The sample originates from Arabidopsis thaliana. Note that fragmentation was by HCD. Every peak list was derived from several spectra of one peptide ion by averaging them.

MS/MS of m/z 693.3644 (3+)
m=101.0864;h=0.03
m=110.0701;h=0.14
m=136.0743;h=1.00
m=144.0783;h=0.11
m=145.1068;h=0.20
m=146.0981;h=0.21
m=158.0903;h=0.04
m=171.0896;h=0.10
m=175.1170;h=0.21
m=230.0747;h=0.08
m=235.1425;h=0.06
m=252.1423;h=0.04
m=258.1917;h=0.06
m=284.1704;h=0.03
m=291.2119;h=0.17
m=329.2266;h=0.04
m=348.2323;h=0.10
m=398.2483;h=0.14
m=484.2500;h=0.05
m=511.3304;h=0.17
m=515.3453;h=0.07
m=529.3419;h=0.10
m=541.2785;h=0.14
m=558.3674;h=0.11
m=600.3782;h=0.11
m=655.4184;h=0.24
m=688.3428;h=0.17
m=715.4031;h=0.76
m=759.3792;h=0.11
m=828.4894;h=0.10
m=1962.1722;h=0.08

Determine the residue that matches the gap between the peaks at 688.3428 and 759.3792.
The interval measures 71.0364 and matches alanine (A), residue mass 71.0371.

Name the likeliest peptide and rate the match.
[+144.1021]-LASLADLYVNDAFGTAHR
Match confidence: 99%
Next best: none close

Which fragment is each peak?
y1 at 175.1170, y5 at 541.2785, y6 at 688.3428, y7 at 759.3792, b1 at 258.1917, b2 at 329.2266, b4 at 529.3419, b5 at 600.3782, b6 at 715.4031, b7 at 828.4894, y1-NH3 at 158.0903, b3-H2O at 398.2483, b4-H2O at 511.3304, internal-ND at 230.0747, immonium H at 110.0701, immonium Y at 136.0743, tag ion at 145.1068

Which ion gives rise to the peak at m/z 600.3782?
m/z 600.3782, ion b5, the first 5 residues (LASLA), charge 1+.